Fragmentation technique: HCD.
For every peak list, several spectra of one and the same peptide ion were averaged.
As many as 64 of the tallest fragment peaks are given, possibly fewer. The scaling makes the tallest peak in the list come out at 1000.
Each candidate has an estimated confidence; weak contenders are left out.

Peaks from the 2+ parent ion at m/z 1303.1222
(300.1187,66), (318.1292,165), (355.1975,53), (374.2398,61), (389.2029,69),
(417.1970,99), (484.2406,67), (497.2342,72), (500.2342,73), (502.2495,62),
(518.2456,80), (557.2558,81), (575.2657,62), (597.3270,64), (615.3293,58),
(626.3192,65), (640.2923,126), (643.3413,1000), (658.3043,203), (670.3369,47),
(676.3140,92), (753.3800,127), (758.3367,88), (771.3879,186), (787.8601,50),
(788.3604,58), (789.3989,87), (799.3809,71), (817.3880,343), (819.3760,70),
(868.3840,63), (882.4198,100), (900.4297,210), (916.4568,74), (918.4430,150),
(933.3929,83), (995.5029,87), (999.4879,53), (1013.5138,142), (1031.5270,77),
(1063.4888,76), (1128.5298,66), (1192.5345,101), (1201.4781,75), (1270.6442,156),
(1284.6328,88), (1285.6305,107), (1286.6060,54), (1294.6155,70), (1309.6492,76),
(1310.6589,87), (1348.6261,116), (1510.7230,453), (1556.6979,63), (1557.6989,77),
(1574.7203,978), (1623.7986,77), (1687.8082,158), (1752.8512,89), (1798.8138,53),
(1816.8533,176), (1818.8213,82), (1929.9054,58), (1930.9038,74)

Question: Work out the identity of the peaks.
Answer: 300.1187 b3-H2O | 318.1292 b3 | 374.2398 y3 | 389.2029 a4 | 417.1970 b4 | 497.2342 int PGDNI | 500.2342 b5-H2O | 518.2456 b5 | 557.2558 b6-H2O | 575.2657 b6 | 626.3192 y6-NH3 | 643.3413 y6 | 658.3043 b7-H2O | 676.3140 b7 | 771.3879 b8-H2O | 787.8601 y14++ | 788.3604 y14++ 13C | 789.3989 b8 | 799.3809 y7-H2O | 817.3880 y7 | 900.4297 b9-H2O | 916.4568 y8 | 918.4430 b9 | 999.4879 y9-CH4SO | 1013.5138 b10-H2O | 1031.5270 b10 | 1063.4888 y9 | 1128.5298 y10-CH4SO | 1192.5345 y10 | 1284.6328 y12-CH4SO | 1285.6305 y12-CH4SO 13C | 1294.6155 parent-NH3++ | 1348.6261 y12 | 1510.7230 y14-CH4SO | 1556.6979 y14-H2O | 1557.6989 y14-NH3 | 1574.7203 y14 | 1623.7986 y15-CH4SO | 1687.8082 y15 | 1752.8512 y16-CH4SO | 1816.8533 y16

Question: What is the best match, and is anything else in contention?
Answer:
1. TTDVTGTIELPEGVEM(ox)VM(carb)PGDNIK - 0.99